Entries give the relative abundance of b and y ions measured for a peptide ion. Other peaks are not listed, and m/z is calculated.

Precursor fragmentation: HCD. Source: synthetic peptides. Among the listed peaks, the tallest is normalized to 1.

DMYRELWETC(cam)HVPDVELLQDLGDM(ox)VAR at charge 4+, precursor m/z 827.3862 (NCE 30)
175.119 : 0.164 <y1>
246.156 : 0.125 <y2>
332.658 : 0.017 <y6++>
345.224 : 0.086 <y3>
389.200 : 0.078 <y7++>
492.260 : 0.132 <y4>
510.743 : 0.041 <y9++>
567.285 : 0.020 <y10++>
607.287 : 0.159 <y5>
664.308 : 0.898 <y6>
761.316 : 0.178 <b11++>
777.392 : 0.329 <y7>
808.366 : 0.058 <b6>
810.850 : 0.358 <b12++>
892.419 : 0.549 <y8>
916.890 : 0.276 <b14++>
966.424 : 0.243 <b15++>
994.445 : 0.047 <b7>
1020.478 : 0.377 <y9>
1030.946 : 1.000 <b16++>
1087.488 : 0.616 <b17++>
1123.488 : 0.060 <b8>
1133.562 : 0.057 <y10>
1144.030 : 0.179 <b18++>
1265.573 : 0.102 <b20++>
1384.566 : 0.027 <b10>
1521.625 : 0.019 <b11>
1620.693 : 0.127 <b12>

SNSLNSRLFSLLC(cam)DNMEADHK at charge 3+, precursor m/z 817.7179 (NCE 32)
147.113 : 0.316 <y1>
202.082 : 0.697 <b2>
284.172 : 0.958 <y2>
289.114 : 0.322 <b3>
399.199 : 0.207 <y3>
470.236 : 0.351 <y4>
553.783 : 0.170 <b10++>
560.213 : 0.316 <y9++>
599.278 : 0.326 <y5>
610.325 : 0.081 <b11++>
616.755 : 0.136 <y10++>
730.319 : 0.233 <y6>
759.374 : 0.139 <b7>
844.362 : 0.490 <y7>
872.458 : 0.214 <b8>
959.389 : 0.558 <y8>
968.456 : 0.135 <y16++>
1019.527 : 0.360 <b9>
1025.478 : 0.352 <y17++>
1082.020 : 0.239 <y18++>
1106.559 : 0.984 <b10>
1119.419 : 1.000 <y9>
1125.536 : 0.425 <y19++>
1219.643 : 0.761 <b11>
1232.503 : 0.482 <y10>
1332.727 : 0.284 <b12>
1432.620 : 0.103 <y12>

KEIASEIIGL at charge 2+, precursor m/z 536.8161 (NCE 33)
132.102 : 0.411 <y1>
189.123 : 0.690 <y2>
258.145 : 0.044 <b2>
302.207 : 0.131 <y3>
371.229 : 0.110 <b3>
442.266 : 0.076 <b4>
529.298 : 0.053 <b5>
658.341 : 0.541 <b6>
771.425 : 1.000 <b7>
884.509 : 0.252 <b8>
941.530 : 0.095 <b9>

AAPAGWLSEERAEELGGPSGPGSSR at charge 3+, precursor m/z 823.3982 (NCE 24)
143.081 : 0.208 <b2>
175.119 : 0.018 <y1>
240.134 : 0.202 <b3>
262.151 : 0.037 <y2>
311.171 : 0.161 <b4>
349.183 : 0.014 <y3>
368.193 : 0.185 <b5>
372.685 : 0.355 <y8++>
401.196 : 0.189 <y9++>
429.707 : 0.101 <y10++>
486.249 : 0.114 <y11++>
503.257 : 0.153 <y5>
550.770 : 0.032 <y12++>
554.272 : 0.244 <b6>
560.279 : 0.139 <y6>
584.791 : 0.012 <b11++>
615.291 : 0.009 <y13++>
620.309 : 0.018 <b12++>
647.311 : 0.063 <y7>
667.356 : 0.214 <b7>
684.831 : 0.061 <b13++>
728.861 : 0.081 <y15++>
744.363 : 0.457 <y8>
749.352 : 0.215 <b14++>
754.388 : 0.024 <b8>
793.382 : 0.176 <y16++>
801.385 : 0.344 <y9>
805.894 : 0.155 <b15++>
834.405 : 0.137 <b16++>
857.903 : 0.193 <y17++>
858.406 : 0.828 <y10>
862.916 : 0.102 <b17++>
883.431 : 0.010 <b9>
901.419 : 1.000 <y18++>
954.958 : 0.021 <b19++>
957.961 : 0.942 <y19++>
971.490 : 0.121 <y11>
983.469 : 0.020 <b20++>
1012.473 : 0.010 <b10>
1051.001 : 0.430 <y20++>
1079.512 : 0.958 <y21++>
1100.533 : 0.082 <y12>
1115.030 : 0.359 <y22++>
1163.557 : 0.597 <y23++>
1229.576 : 0.015 <y13>
1239.612 : 0.013 <b12>
1300.613 : 0.033 <y14>
1368.654 : 0.013 <b13>
1497.697 : 0.040 <b14>
1610.781 : 0.019 <b15>
1667.802 : 0.014 <b16>
1724.824 : 0.028 <b17>

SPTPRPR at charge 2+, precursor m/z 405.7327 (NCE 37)
175.119 : 1.000 <y1>
185.092 : 0.612 <b2>
263.166 : 0.425 <y4++>
272.172 : 0.492 <y2>
362.217 : 0.239 <y6++>
525.326 : 0.468 <y4>
626.373 : 0.176 <y5>

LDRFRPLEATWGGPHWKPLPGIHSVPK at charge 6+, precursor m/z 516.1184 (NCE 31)
147.113 : 0.216 <y1>
229.118 : 0.019 <b2>
244.166 : 0.653 <y2>
278.833 : 0.047 <y8+++>
284.166 : 0.068 <y5++>
340.708 : 0.019 <y6++>
343.194 : 0.029 <b8+++>
343.234 : 0.042 <y3>
344.698 : 0.031 <b5++>
348.878 : 0.065 <y10+++>
369.219 : 0.025 <y7++>
385.219 : 0.112 <b3>
400.556 : 0.032 <b10+++>
417.745 : 0.762 <y8++>
430.266 : 0.074 <y4>
449.767 : 0.098 <b7++>
499.289 : 0.072 <y13+++>
514.288 : 0.699 <b8++>
522.814 : 0.046 <y10++>
531.640 : 0.059 <y14+++>
549.806 : 0.731 <b9++>
550.647 : 0.070 <y15+++>
567.325 : 0.097 <y5>
569.654 : 0.674 <y16+++>
578.634 : 0.075 <b15+++>
600.330 : 1.000 <b10++>
631.681 : 0.140 <y17+++>
640.660 : 0.042 <b16+++>
680.409 : 0.032 <y6>
683.359 : 0.176 <b17+++>
693.370 : 0.053 <b11++>
721.881 : 0.039 <b12++>
737.430 : 0.064 <y7>
750.391 : 0.101 <b13++>
753.404 : 0.056 <b19+++>
834.483 : 0.280 <y8>
867.447 : 0.027 <b15++>
1044.620 : 0.034 <y10>

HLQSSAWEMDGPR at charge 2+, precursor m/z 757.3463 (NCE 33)
175.119 : 0.073 <y1>
251.150 : 0.978 <b2>
272.172 : 0.026 <y2>
329.193 : 1.000 <y3>
379.209 : 0.086 <b3>
444.220 : 0.025 <y4>
466.241 : 0.038 <b4>
553.273 : 0.022 <b5>
575.261 : 0.100 <y5>
624.310 : 0.042 <b6>
704.303 : 0.058 <y6>
810.389 : 0.025 <b7>
890.383 : 0.106 <y7>
939.432 : 0.025 <b8>
961.420 : 0.099 <y8>
1048.452 : 0.143 <y9>
1070.472 : 0.012 <b9>
1135.484 : 0.362 <y10>
1185.499 : 0.069 <b10>
1242.521 : 0.009 <b11>
1263.542 : 0.717 <y11>
1376.626 : 0.232 <y12>

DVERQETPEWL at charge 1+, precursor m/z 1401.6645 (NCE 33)
215.103 : 0.111 <b2>
318.181 : 0.353 <y2>
344.145 : 0.138 <b3>
500.246 : 0.637 <b4>
544.277 : 0.862 <y4>
628.305 : 0.210 <b5>
645.324 : 0.227 <y5>
757.348 : 1.000 <b6>
858.395 : 0.429 <b7>
1058.526 : 0.593 <y8>
1084.491 : 0.843 <b9>
1187.569 : 0.061 <y9>
1270.570 : 0.143 <b10>
1286.638 : 0.940 <y10>

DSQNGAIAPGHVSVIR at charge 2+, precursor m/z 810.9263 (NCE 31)
175.119 : 0.059 <y1>
203.066 : 0.026 <b2>
288.203 : 0.029 <y2>
331.125 : 0.023 <b3>
387.271 : 0.013 <y3>
432.756 : 0.049 <y8++>
445.168 : 0.033 <b4>
468.275 : 0.033 <y9++>
474.303 : 0.074 <y4>
502.189 : 0.062 <b5>
524.817 : 0.010 <y10++>
573.226 : 0.105 <b6>
573.372 : 0.041 <y5>
645.867 : 0.030 <y13++>
686.310 : 0.042 <b7>
710.431 : 0.034 <y6>
753.413 : 0.012 <y15++>
757.348 : 0.024 <b8>
767.452 : 0.047 <y7>
864.505 : 1.000 <y8>
935.542 : 0.761 <y9>
1048.626 : 0.374 <y10>
1119.663 : 0.075 <y11>
1147.549 : 0.011 <b12>
1176.685 : 0.158 <y12>
1290.728 : 0.091 <y13>